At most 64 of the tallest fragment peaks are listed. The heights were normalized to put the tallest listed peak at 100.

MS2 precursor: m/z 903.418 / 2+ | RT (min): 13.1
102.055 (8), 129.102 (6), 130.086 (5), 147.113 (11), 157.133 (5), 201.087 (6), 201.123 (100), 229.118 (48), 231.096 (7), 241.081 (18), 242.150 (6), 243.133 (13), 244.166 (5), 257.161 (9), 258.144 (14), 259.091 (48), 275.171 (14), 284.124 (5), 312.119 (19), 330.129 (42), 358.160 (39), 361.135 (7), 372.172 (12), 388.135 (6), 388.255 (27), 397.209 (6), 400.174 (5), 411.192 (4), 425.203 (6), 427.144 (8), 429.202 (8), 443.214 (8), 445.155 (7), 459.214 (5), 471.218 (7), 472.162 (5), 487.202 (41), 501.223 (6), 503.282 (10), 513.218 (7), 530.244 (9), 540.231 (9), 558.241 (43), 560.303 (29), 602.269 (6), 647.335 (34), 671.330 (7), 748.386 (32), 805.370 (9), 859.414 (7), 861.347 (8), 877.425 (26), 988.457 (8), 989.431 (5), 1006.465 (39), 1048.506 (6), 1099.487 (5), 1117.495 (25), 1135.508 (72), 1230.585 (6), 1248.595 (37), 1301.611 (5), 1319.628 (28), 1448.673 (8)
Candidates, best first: {"DIEEAIEEETSGDLQK": "99%"}
Mods: none
Calculated monoisotopic mass: 1804.8214 Da
Stretches of unproven order: D1-I2
Assignments: y1 at 147.113, y2 at 275.171, y3 at 388.255, y4 at 503.282, y5 at 560.303, y6 at 647.335, y7 at 748.386, y8 at 877.425, y9 at 1006.465, y10 at 1135.508, y11 at 1248.595, y12 at 1319.628, y13 at 1448.673, b2 at 229.118, b3 at 358.160, b4 at 487.202, b5 at 558.241, b6 at 671.330, y1-H2O at 129.102, y1-NH3 at 130.086, y2-H2O at 257.161, y2-NH3 at 258.144, y8-H2O at 859.414, y9-H2O at 988.457, y10-H2O at 1117.495, y11-H2O at 1230.585, y12-H2O at 1301.611, b5-H2O at 540.231, a2 at 201.123, a5 at 530.244, internal-EA at 201.087, internal-ET at 231.096, internal-EE-H2O at 241.081, internal-LQ at 242.150, internal-IE at 243.133, internal-EE at 259.091, internal-EEA-H2O at 312.119, internal-EEA at 330.129, internal-TSGD at 361.135, internal-EEE at 388.135, internal-IEEA at 443.214, imm E at 102.055

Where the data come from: Protease used: trypsin. MS instrument: Orbitrap Fusion Lumos.